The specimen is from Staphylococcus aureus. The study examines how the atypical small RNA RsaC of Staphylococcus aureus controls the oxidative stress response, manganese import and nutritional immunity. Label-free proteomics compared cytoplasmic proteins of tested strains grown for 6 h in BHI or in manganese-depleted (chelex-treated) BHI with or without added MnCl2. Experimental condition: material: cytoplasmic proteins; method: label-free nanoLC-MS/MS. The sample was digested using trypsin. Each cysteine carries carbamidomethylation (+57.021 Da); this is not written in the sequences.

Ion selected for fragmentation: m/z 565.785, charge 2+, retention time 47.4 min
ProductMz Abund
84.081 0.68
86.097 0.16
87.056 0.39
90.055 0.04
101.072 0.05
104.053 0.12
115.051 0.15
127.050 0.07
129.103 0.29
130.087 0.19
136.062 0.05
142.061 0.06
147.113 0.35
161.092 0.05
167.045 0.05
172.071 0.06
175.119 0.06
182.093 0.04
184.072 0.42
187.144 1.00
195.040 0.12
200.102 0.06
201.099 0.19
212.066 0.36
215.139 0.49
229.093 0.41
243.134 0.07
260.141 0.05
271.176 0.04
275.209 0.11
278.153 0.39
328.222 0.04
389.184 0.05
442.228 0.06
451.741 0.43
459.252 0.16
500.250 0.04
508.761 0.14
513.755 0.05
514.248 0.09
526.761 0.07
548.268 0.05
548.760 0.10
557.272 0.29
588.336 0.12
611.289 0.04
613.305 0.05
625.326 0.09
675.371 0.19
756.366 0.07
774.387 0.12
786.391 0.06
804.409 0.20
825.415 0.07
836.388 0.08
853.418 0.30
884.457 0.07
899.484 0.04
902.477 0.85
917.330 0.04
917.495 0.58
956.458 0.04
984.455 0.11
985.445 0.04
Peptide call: NNPERIEMK
Conf.: very high
Molecular formula: C46H79N15O16S
Explained intensity: 55%
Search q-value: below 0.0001
Protein: Large ribosomal subunit protein bL33B (rpmG2, P66230)
Order not shown by the fragments: P3-R5, I6-E7
Assigned peaks: 902.48 [y7] | 84.08 [K-NH3 immonium] | 451.74 [y7 2+] | 229.09 [b2] | 87.06 [a1] | 278.15 [y2] | 212.07 [b2-NH3] | 147.11 [y1] | 853.42 [b7] | 129.10 [y1-H2O] | 557.27 [p-NH3 2+] | 130.09 [y1-NH3] | 201.10 [a2] | 86.10 [L/I immonium] | 508.76 [y8 2+] | 104.05 [M immonium] | 984.46 [b8] | 625.33 [internal-PERIE] | 836.39 [b7-NH3] | 884.46 [y7-H2O] | 756.37 [internal-PERIEM] | 243.13 [internal-IE] | 389.18 [y3-H2O] | 260.14 [y2-H2O] | 956.46 [a8] | 500.25 [y8-NH3 2+] | 611.29 [b5]
Looks chimeric with: TILESPTDKK, 2+, precursor 566.32. Ions: 215.14 [b2] | 275.21 [y2] | 328.22 [b3] | 588.34 [y5] | 675.37 [y6] | 804.41 [y7] | 917.50 [y8]